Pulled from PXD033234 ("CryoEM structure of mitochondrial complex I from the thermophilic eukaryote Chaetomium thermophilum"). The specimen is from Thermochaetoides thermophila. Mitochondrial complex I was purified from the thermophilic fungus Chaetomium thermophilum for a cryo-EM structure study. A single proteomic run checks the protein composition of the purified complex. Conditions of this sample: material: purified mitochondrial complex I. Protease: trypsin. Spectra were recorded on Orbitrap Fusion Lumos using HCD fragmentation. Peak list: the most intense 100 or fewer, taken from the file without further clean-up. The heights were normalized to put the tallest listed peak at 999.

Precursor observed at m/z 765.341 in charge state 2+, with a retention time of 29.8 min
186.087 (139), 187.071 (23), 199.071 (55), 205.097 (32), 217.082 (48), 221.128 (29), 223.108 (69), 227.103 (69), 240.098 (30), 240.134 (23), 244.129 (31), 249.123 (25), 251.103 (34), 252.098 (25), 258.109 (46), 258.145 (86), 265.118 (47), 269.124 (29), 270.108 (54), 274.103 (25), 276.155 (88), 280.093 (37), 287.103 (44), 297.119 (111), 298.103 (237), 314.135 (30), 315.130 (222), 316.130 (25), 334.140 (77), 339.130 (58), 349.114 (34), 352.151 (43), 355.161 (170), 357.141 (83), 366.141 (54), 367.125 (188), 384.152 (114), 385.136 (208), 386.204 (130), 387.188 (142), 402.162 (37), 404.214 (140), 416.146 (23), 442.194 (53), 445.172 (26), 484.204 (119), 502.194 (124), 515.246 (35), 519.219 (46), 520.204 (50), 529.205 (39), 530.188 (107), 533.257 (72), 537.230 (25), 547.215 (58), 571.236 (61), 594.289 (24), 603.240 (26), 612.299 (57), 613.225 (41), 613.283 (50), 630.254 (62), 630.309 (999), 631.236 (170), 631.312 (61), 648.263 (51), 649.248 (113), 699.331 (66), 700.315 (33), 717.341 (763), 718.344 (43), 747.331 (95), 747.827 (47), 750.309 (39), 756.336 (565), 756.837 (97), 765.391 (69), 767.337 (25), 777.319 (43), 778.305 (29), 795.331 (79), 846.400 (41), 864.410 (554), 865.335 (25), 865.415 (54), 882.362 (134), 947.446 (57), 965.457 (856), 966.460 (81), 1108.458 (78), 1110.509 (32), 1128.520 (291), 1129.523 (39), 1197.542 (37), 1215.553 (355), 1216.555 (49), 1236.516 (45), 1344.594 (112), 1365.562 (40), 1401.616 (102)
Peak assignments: 276.155 y2 +EK, 404.214 y3 +Q, 533.257 y4 +E, 630.309 y5 +P, 717.341 y6 +S, 864.410 y7 +F, 965.457 y8 +T, 1128.520 y9 +Y, 1215.553 y10 +S, 1344.594 y11 +E, 1401.616 y12 +G, 186.087 b2 +QG, 315.130 b3 +E, 402.162 b4 +S, 258.145 y2-H2O, 386.204 y3-H2O, 387.188 y3-NH3, 515.246 y4-H2O, 612.299 y5-H2O, 613.283 y5-NH3, 699.331 y6-H2O, 700.315 y6-NH3, 846.400 y7-H2O, 947.446 y8-H2O, 1110.509 y9-H2O, 1197.542 y10-H2O, 297.119 b3-H2O, 298.103 b3-NH3, 384.152 b4-H2O, 385.136 b4-NH3, 547.215 b5-H2O, 648.263 b6-H2O, 649.248 b6-NH3, 795.331 b7-H2O, 882.362 b8-H2O, 1108.458 b10-H2O, 1236.516 b11-H2O, 1365.562 b12-H2O, 756.336 p-H2O++, 187.071 internal GE, 199.071 internal ES-H2O, 217.082 internal ES, 221.128 internal TF-CO, 223.108 internal SY-CO, 227.103 internal PE, 240.098 internal EQ-H2O, 249.123 internal TF, 251.103 internal SY, 258.109 internal EQ, 265.118 internal YT, 274.103 internal GES, 314.135 internal SPE, 334.140 internal SYT-H2O, 352.151 internal SYT, 355.161 internal PEQ, 442.194 internal SPEQ, 484.204 internal PEQE, 316.130 b3 isotope, 631.312 y5 isotope, 718.344 y6 isotope, 756.837 p-H2O++ isotope, 865.415 y7 isotope, 966.460 y8 isotope, 1129.523 y9 isotope, 1216.555 y10 isotope
Suggested sequence: QGESYTFSPEQEK (0.99)
Elemental formula: C66H96N16O26
Calculated mass: 1528.6682 Da
Bond coverage: 11 of 12
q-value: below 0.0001
Protein match: Uncharacterized protein (CTHT_0040850, G0SA34)
Position in protein: 380-392
Taxon: Chaetomium thermophilum
Order not shown by the fragments: E12-K13